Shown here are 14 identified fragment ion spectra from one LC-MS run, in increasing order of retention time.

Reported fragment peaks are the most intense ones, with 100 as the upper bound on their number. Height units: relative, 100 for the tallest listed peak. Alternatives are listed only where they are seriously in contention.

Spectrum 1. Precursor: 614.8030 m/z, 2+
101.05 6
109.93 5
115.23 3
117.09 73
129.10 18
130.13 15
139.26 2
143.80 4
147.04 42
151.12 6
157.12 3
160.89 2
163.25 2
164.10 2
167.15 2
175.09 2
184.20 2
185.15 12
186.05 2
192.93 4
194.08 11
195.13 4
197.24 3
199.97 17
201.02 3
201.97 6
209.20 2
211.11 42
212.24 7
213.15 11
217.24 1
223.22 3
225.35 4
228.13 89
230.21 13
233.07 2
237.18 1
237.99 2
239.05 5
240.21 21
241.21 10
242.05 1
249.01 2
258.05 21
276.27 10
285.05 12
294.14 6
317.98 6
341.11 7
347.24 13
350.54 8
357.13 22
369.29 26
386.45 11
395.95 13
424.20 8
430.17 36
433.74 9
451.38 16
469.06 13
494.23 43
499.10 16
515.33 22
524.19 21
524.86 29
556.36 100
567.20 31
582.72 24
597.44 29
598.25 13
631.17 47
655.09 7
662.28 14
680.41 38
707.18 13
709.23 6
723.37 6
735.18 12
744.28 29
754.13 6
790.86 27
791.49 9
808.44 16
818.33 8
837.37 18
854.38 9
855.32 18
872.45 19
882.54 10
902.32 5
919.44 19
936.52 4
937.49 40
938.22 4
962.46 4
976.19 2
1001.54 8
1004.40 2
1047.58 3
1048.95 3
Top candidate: VQEQLHM(ox)AEK
Reliability: firm, 99%
Labelled peaks: 147.04 (y(1)+), 347.24 (y(3)+), 494.23 (y(4)+), 631.17 (y(5)+), 744.28 (y(6)+), 872.45 (y(7)+), 1001.54 (y(8)+), 228.13 (b(2)+), 357.13 (b(3)+), 129.10 (y(1)-H2O+), 855.32 (y(7)-NH3+), 556.36 (y(9)-H2O++), 211.11 (b(2)-NH3+), 854.38 (y(7)-H2O+ or a(7)+), 109.93 (imm H)

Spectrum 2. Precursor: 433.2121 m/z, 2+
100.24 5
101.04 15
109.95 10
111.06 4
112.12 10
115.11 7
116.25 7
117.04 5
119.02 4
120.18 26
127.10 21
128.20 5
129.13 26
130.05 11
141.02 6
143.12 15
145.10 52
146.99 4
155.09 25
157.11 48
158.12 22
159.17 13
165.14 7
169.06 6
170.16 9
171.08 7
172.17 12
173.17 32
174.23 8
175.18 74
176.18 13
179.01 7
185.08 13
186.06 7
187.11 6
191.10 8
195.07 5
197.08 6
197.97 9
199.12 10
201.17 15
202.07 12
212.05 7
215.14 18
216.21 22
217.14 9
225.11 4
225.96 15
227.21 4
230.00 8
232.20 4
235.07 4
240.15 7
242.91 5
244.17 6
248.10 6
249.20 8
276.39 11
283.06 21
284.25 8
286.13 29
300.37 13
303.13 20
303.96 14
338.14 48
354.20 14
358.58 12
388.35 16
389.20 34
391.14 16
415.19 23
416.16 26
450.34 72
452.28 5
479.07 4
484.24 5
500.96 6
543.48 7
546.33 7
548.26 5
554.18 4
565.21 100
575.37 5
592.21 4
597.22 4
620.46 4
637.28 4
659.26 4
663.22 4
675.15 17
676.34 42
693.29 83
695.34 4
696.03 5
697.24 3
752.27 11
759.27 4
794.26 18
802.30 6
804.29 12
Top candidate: ATQDFQR
Reliability: firm, 98%
Labelled peaks: 175.18 (y(1)+), 303.13 (y(2)+), 450.34 (y(3)+), 565.21 (y(4)+), 693.29 (y(5)+), 794.26 (y(6)+), 173.17 (b(2)+), 416.16 (b(4)+), 157.11 (y(1)-H2O+), 286.13 (y(2)-NH3+), 548.26 (y(4)-NH3+), 155.09 (b(2)-H2O+), 145.10 (a(2)+), 283.06 (b(3)-H2O+ or y(4)++), 120.18 (imm F)

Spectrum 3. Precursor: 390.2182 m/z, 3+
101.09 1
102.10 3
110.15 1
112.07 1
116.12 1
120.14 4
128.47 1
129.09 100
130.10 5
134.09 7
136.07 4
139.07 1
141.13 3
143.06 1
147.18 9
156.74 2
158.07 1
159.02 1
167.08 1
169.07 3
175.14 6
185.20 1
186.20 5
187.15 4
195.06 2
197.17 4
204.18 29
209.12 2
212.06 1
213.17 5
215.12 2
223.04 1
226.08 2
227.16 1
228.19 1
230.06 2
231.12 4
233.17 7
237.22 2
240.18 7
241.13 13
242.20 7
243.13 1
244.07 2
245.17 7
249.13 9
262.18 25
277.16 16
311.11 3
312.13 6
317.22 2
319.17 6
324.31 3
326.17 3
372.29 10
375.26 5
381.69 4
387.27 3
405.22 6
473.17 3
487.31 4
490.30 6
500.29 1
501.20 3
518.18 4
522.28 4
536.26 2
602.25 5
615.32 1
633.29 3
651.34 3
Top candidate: MLHVLGLEEK
Reliability: good, 85%
Other contenders: QLYLPM(ox)LFK, speculative, 10%
Labelled peaks, taking the likeliest candidate: 147.18 (y(1)+), 405.22 (y(3)+), 518.18 (y(4)+), 245.17 (b(2)+), 241.13 (b(4)++), 651.34 (b(6)+), 129.09 (y(1)-H2O+)

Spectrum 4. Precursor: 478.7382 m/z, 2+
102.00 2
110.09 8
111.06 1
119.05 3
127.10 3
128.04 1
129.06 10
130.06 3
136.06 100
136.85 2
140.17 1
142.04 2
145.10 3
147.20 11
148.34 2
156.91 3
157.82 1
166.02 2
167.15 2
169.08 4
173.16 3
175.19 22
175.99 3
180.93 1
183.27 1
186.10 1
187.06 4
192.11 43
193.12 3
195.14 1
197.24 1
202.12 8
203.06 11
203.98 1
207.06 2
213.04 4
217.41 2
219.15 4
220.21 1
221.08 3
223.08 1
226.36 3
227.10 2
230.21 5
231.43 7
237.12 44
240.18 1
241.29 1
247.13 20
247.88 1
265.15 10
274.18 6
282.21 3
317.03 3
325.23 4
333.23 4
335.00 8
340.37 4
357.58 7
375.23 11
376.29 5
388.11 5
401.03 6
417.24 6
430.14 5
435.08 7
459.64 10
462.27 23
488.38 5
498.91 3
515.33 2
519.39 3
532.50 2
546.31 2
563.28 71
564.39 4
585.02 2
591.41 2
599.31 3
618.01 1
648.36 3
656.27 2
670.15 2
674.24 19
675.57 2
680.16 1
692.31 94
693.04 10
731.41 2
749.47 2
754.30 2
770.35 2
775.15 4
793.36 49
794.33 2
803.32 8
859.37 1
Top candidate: YTETSTVR
Reliability: firm, 99%
Labelled peaks: 175.19 (y(1)+), 274.18 (y(2)+), 375.23 (y(3)+), 462.27 (y(4)+), 563.28 (y(5)+), 692.31 (y(6)+), 793.36 (y(7)+), 265.15 (b(2)+), 546.31 (y(5)-NH3+), 247.13 (b(2)-H2O+), 237.12 (a(2)+), 564.39 (y(5)+ iso1), 794.33 (y(7)+ iso1)

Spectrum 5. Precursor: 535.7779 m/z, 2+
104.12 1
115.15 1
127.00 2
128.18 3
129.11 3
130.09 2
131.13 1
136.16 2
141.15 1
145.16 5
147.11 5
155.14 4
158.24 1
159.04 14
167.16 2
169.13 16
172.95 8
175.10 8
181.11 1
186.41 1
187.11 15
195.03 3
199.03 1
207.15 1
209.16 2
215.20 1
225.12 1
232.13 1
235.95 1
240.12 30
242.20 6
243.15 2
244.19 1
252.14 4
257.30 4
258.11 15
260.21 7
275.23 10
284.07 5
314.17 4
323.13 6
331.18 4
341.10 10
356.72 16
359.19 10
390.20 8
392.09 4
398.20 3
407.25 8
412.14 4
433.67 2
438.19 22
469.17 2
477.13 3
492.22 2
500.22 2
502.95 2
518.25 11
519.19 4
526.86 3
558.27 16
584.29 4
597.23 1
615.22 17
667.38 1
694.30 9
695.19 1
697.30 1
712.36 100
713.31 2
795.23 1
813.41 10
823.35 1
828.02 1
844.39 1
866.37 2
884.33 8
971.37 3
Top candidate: VSATPGPADQK
Reliability: firm, 99%
Labelled peaks: 147.11 (y(1)+), 275.23 (y(2)+), 390.20 (y(3)+), 558.27 (y(5)+), 615.22 (y(6)+), 712.36 (y(7)+), 356.72 (y(7)++), 813.41 (y(8)+), 407.25 (y(8)++), 884.33 (y(9)+), 187.11 (b(2)+), 258.11 (b(3)+), 359.19 (b(4)+), 129.11 (y(1)-H2O+), 694.30 (y(7)-H2O+), 866.37 (y(9)-H2O+), 169.13 (b(2)-H2O+), 240.12 (b(3)-H2O+), 341.10 (b(4)-H2O+), 438.19 (b(5)-H2O+), 159.04 (a(2)+), 331.18 (a(4)+), 526.86 (precursor-H2O++), 695.19 (y(7)-H2O+ iso1), 713.31 (y(7)+ iso1)

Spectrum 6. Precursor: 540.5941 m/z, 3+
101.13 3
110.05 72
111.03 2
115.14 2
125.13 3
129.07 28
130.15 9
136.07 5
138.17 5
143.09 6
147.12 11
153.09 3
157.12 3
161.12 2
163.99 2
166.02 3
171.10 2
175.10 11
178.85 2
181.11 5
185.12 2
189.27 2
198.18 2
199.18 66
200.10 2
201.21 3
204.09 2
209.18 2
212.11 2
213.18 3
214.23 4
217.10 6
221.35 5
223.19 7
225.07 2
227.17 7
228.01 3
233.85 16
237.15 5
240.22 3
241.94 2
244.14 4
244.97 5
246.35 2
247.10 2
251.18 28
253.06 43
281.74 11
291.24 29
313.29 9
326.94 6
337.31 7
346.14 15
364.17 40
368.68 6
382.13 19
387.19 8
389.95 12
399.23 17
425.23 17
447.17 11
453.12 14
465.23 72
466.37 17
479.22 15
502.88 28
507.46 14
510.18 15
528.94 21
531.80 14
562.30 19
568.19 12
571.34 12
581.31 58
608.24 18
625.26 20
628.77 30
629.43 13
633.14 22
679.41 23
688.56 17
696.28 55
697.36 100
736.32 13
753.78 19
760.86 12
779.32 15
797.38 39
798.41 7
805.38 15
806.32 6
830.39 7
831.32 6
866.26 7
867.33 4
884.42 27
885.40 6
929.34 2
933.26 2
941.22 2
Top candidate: LLHDEQSTDDRYK
Reliability: firm, 99%
Labelled peaks: 147.12 (y(1)+), 233.85 (y(3)++), 581.31 (y(4)+), 291.24 (y(4)++), 696.28 (y(5)+), 797.38 (y(6)+), 399.23 (y(6)++), 884.42 (y(7)+), 571.34 (y(9)++), 628.77 (y(10)++), 697.36 (y(11)++), 465.23 (y(11)+++), 753.78 (y(12)++), 227.17 (b(2)+), 364.17 (b(3)+), 479.22 (b(4)+), 608.24 (b(5)+), 736.32 (b(6)+), 368.68 (b(6)++), 129.07 (y(1)-H2O+), 779.32 (y(6)-H2O+), 346.14 (b(3)-H2O+), 805.38 (b(7)-H2O+), 199.18 (a(2)+), 110.05 (imm H), 136.07 (imm Y), 798.41 (y(6)+ iso1), 885.40 (y(7)+ iso1)

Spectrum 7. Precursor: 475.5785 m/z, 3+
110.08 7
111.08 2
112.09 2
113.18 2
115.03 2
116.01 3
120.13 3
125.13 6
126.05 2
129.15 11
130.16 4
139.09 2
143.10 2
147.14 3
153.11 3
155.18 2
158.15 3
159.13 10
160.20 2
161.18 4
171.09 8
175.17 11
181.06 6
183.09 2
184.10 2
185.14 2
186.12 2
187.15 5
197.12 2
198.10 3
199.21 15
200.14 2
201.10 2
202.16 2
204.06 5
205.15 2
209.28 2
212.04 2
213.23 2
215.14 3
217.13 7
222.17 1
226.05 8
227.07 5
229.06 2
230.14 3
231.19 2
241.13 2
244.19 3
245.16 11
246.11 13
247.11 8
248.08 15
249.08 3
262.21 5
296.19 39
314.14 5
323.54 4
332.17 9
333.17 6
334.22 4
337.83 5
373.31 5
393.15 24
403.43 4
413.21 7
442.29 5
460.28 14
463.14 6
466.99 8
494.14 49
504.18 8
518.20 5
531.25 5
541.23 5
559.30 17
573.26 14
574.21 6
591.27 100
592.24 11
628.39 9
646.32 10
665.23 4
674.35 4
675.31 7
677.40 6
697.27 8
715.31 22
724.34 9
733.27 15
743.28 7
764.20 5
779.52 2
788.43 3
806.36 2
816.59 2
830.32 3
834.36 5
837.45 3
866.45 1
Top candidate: KPFSVSSTPTMSR
Reliability: firm, 99%
Labelled peaks: 175.17 (y(1)+), 262.21 (y(2)+), 393.15 (y(3)+), 494.14 (y(4)+), 591.27 (y(5)+), 296.19 (y(5)++), 866.45 (y(8)+), 226.05 (b(2)+), 373.31 (b(3)+), 460.28 (b(4)+), 559.30 (b(5)+), 646.32 (b(6)+), 733.27 (b(7)+), 834.36 (b(8)+), 245.16 (y(2)-NH3+), 628.39 (b(6)-H2O+), 715.31 (b(7)-H2O+), 198.10 (a(2)+), 573.26 (y(5)-H2O+ or b(11)-H2O++), 120.13 (imm F), 592.24 (y(5)+ iso1)

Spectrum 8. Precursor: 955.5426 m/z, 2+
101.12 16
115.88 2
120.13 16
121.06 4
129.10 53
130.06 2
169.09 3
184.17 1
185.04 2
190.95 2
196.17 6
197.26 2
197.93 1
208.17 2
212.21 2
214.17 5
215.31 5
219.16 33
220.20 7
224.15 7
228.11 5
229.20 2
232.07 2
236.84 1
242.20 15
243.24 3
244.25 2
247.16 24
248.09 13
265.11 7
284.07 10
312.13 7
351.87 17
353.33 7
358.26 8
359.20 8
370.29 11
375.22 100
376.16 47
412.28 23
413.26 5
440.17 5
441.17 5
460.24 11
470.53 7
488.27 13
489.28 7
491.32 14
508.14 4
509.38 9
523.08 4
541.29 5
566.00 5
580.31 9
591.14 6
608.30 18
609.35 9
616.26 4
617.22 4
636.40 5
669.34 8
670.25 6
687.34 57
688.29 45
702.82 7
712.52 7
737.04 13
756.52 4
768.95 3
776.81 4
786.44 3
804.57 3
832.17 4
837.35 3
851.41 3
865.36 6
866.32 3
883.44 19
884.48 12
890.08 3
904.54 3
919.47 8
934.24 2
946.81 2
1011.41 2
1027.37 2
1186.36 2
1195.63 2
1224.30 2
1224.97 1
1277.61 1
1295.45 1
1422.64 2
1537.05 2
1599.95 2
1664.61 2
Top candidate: FVQLKPGEKPVPVDQTK
Reliability: firm, 99%
Labelled peaks: 248.09 (y(2)+), 491.32 (y(4)+), 687.34 (y(6)+), 786.44 (y(7)+), 883.44 (y(8)+), 247.16 (b(2)+), 375.22 (b(3)+), 488.27 (b(4)+), 616.26 (b(5)+), 129.10 (y(1)-H2O+), 669.34 (y(6)-H2O+), 865.36 (y(8)-H2O+), 1277.61 (y(12)-NH3+), 219.16 (a(2)+), 460.24 (a(4)+), 358.26 (b(3)-NH3+ or y(3)-H2O+), 866.32 (y(8)-H2O+ iso1), 884.48 (y(8)+ iso1)

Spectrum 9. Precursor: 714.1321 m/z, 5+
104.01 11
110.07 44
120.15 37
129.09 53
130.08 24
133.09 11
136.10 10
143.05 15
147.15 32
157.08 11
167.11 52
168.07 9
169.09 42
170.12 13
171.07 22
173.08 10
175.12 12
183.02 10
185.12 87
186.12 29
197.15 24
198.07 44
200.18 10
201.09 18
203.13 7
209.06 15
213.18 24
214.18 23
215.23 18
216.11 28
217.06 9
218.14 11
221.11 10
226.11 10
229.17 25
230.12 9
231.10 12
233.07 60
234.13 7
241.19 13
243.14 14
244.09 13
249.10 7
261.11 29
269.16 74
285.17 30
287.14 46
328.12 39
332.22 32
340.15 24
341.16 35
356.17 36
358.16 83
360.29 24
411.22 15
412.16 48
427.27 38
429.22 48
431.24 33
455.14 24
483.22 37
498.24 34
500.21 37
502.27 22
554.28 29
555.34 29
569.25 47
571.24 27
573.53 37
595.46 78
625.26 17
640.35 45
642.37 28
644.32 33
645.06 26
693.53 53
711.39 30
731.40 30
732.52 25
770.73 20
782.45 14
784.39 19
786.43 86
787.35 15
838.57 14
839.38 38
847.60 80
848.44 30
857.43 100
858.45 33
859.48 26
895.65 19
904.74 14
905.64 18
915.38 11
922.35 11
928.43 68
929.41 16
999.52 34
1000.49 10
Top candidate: EMIDPDKFC(cam)SLC(cam)HATFNDPVMAQQHYVGKK
Reliability: good, 90%
Labelled peaks: 147.15 (y(1)+), 332.22 (y(3)+), 431.24 (y(4)+), 731.40 (y(6)+), 645.06 (y(11)++), 261.11 (b(2)+), 129.09 (y(1)-H2O+), 243.14 (b(2)-H2O+), 233.07 (a(2)+), 104.01 (imm M), 110.07 (imm H), 120.15 (imm F), 136.10 (imm Y)

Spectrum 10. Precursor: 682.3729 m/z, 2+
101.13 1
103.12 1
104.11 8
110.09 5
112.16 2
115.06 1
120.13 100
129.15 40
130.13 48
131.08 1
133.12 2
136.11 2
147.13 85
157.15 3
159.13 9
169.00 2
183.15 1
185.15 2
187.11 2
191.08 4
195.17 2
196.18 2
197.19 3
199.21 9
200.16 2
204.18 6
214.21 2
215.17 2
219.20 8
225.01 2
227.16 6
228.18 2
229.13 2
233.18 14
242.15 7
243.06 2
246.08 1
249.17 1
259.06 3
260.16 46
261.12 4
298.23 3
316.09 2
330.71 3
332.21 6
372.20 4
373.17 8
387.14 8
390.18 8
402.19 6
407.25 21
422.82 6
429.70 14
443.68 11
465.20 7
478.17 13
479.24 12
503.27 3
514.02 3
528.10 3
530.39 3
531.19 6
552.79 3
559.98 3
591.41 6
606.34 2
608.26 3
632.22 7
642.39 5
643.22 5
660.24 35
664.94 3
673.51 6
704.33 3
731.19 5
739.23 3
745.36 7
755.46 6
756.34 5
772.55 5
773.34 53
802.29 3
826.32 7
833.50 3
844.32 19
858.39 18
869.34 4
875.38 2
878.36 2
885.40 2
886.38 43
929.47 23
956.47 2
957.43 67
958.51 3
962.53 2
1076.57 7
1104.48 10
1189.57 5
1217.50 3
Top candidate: MNREEILAFIK
Reliability: firm, 99%
Labelled peaks: 147.13 (y(1)+), 260.16 (y(2)+), 407.25 (y(3)+), 478.17 (y(4)+), 591.41 (y(5)+), 833.50 (y(7)+), 962.53 (y(8)+), 246.08 (b(2)+), 402.19 (b(3)+), 531.19 (b(4)+), 660.24 (b(5)+), 773.34 (b(6)+), 387.14 (b(6)++), 886.38 (b(7)+), 443.68 (b(7)++), 957.43 (b(8)+), 1104.48 (b(9)+), 129.15 (y(1)-H2O+), 242.15 (y(2)-H2O+), 390.18 (y(3)-NH3+), 229.13 (b(2)-NH3+), 643.22 (b(5)-NH3+), 869.34 (b(7)-NH3+), 503.27 (a(4)+), 632.22 (a(5)+), 745.36 (a(6)+), 858.39 (a(7)+), 929.47 (a(8)+), 1076.57 (a(9)+), 1189.57 (a(10)+), 120.13 (imm F), 958.51 (b(8)+ iso1)

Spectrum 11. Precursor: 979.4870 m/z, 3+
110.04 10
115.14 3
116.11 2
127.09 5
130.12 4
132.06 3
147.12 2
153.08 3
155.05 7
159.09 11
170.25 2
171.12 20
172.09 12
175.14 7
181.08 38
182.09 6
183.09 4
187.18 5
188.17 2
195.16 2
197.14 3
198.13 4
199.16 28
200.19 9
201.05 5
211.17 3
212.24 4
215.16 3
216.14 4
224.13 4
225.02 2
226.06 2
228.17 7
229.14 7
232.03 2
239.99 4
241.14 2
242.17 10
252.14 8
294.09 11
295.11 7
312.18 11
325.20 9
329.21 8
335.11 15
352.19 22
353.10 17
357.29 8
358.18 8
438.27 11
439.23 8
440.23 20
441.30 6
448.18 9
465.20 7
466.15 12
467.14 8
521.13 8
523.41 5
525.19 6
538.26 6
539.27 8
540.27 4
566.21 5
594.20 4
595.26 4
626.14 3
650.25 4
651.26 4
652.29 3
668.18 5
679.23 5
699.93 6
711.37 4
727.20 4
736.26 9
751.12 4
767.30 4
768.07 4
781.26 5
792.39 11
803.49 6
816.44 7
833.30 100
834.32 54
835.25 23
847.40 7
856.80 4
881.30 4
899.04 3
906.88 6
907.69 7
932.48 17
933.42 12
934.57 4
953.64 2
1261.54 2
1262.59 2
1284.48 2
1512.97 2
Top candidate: SLVIDEGEDDLGRGGHPLSRITGNSGER
Reliability: good, 90%
Labelled peaks: 175.14 (y(1)+), 181.08 (y(3)++), 448.18 (y(4)+), 833.30 (y(8)+), 539.27 (y(10)++), 847.40 (y(16)++), 932.48 (y(18)++), 329.21 (b(6)++), 792.39 (b(23)+++), 110.04 (imm H), 834.32 (y(8)+ iso1)

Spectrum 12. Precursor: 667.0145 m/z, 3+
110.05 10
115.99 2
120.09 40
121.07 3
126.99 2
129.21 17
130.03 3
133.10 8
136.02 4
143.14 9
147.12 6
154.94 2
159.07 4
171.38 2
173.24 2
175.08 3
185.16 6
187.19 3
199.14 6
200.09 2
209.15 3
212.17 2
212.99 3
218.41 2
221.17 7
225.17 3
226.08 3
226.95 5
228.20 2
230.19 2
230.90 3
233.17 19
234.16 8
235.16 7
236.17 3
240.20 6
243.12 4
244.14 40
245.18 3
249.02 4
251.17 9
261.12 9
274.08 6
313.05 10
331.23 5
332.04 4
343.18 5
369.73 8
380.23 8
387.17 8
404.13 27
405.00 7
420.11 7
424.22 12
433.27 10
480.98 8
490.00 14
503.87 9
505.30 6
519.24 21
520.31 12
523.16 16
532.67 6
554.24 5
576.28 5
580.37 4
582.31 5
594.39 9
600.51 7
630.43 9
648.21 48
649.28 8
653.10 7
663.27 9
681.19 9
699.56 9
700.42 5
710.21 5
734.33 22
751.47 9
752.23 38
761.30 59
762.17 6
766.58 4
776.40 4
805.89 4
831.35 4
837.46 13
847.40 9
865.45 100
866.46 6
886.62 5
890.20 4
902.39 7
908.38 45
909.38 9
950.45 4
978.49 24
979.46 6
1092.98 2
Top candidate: VQSHAASALIIFIEDC(cam)PK
Reliability: firm, 99%
Labelled peaks: 147.12 (y(1)+), 244.14 (y(2)+), 404.13 (y(3)+), 519.24 (y(4)+), 648.21 (y(5)+), 761.30 (y(6)+), 908.38 (y(7)+), 950.45 (y(17)++), 523.16 (b(5)+), 594.39 (b(6)+), 681.19 (b(7)+), 752.23 (b(8)+), 865.45 (b(9)+), 433.27 (b(9)++), 978.49 (b(10)+), 490.00 (b(10)++), 226.08 (y(2)-H2O+), 387.17 (y(3)-NH3+), 576.28 (b(6)-H2O+), 663.27 (b(7)-H2O+), 734.33 (b(8)-H2O+), 847.40 (b(9)-H2O+), 424.22 (a(4)+ or b(9)-H2O++), 110.05 (imm H), 120.09 (imm F), 405.00 (y(3)+ iso1), 649.28 (y(5)+ iso1), 762.17 (y(6)+ iso1), 866.46 (b(9)+ iso1), 909.38 (y(7)+ iso1), 979.46 (b(10)+ iso1)

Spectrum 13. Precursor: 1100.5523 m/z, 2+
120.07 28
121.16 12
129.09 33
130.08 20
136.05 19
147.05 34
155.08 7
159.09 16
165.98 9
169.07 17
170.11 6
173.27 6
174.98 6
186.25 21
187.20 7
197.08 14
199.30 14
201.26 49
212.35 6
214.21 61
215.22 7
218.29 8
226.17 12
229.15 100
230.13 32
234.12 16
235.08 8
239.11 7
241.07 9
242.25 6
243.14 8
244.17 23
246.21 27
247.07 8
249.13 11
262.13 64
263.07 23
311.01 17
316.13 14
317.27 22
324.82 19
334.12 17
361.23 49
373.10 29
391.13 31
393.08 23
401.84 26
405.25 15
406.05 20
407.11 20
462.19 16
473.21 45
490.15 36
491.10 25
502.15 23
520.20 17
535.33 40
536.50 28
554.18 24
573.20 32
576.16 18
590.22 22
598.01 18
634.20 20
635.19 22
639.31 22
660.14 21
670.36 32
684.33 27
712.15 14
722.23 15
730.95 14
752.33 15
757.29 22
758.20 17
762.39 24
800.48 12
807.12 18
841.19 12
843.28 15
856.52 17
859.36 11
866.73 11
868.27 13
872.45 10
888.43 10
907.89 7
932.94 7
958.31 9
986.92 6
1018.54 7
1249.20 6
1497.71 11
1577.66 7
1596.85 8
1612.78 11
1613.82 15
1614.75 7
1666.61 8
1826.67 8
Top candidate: VEFNVNYTQDLDKVMSAVK
Reliability: firm, 99%
Labelled peaks: 147.05 (y(1)+), 246.21 (y(2)+), 317.27 (y(3)+), 535.33 (y(5)+), 634.20 (y(6)+), 762.39 (y(7)+), 1497.71 (y(13)+), 229.15 (b(2)+), 490.15 (b(4)+), 129.09 (y(1)-H2O+), 859.36 (y(8)-H2O+), 473.21 (b(4)-NH3+), 1018.54 (b(18)-H2O++), 201.26 (a(2)+), 462.19 (a(4)+), 120.07 (imm F), 136.05 (imm Y)

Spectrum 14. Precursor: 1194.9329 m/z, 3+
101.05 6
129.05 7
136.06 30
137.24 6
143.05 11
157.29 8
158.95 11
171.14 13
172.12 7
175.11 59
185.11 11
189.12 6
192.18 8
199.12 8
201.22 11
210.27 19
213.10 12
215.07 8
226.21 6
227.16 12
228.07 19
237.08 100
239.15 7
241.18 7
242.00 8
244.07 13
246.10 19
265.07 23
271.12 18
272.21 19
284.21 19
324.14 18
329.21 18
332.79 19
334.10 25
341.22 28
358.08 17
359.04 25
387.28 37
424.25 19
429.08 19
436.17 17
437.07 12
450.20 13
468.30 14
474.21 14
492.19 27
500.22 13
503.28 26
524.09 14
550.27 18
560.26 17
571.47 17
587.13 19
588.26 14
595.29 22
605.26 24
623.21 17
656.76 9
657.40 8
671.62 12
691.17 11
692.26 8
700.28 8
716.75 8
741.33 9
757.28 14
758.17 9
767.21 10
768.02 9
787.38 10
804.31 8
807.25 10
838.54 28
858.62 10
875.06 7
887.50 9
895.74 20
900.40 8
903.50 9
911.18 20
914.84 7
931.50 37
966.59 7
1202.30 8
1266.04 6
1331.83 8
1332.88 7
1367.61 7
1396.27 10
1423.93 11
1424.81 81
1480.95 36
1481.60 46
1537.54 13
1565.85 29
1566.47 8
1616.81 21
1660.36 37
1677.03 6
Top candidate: TYSTGLLGGAMENQDIAANYRDENSQLVAIVLR
Reliability: firm, 99%
Labelled peaks: 175.11 (y(1)+), 387.28 (y(3)+), 500.22 (y(4)+), 571.47 (y(5)+), 895.74 (y(15)++), 931.50 (y(16)++), 966.59 (y(17)++), 1266.04 (y(22)++), 1331.83 (y(23)++), 1367.61 (y(24)++), 1480.95 (y(27)++), 1537.54 (y(28)++), 1565.85 (y(29)++), 1616.81 (y(30)++), 265.07 (b(2)+), 623.21 (b(6)+), 271.12 (y(2)-NH3+), 334.10 (b(3)-H2O+), 492.19 (b(5)-H2O+), 605.26 (b(6)-H2O+), 903.50 (b(10)-H2O+), 237.08 (a(2)+), 324.14 (a(3)+), 595.29 (a(6)+), 838.54 (y(14)++ or y(22)-H2O+++), 136.06 (imm Y)

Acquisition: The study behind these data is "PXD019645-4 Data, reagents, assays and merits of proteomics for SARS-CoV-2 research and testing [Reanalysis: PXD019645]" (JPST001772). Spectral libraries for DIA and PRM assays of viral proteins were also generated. Proteins were cut into peptides with trypsin. These spectra were measured on Orbitrap Fusion Lumos. Low-resolution MS/MS; allow 0.5 m/z on fragment masses.